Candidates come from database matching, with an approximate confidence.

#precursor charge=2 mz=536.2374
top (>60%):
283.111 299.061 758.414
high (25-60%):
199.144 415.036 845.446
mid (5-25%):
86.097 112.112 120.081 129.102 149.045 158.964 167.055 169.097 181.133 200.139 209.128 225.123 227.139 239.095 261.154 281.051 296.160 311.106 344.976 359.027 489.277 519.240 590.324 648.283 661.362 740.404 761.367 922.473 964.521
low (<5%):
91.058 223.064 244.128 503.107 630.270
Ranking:
  M[+31.9898]FLEEENK: more likely than not
Precursor neutral mass: 1070.460 Da
Ions assigned:
283.111 a2+
761.367 y6+
311.106 b2+
86.097 imm L/I
648.283 y5+
261.154 y2+
129.102 y1-H2O+
519.240 y4+
120.081 imm F
630.270 y5-H2O+
244.128 y2-NH3+

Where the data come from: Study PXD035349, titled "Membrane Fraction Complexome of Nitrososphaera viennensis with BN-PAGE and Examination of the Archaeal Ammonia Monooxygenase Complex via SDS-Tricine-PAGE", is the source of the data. Taxonomy: Nitrososphaera viennensis EN76. Conditions of this sample: strain: EN76; material: membrane fraction; medium: freshwater medium with ammonium chloride and pyruvate; setting: continuous bioreactor culture; extract: n-dodecyl-beta-D-maltoside solubilised membrane proteins, gel bands. The sample was digested using trypsin. Instrument = Q Exactive HF. Note that fragments of known charge are reported as if singly charged.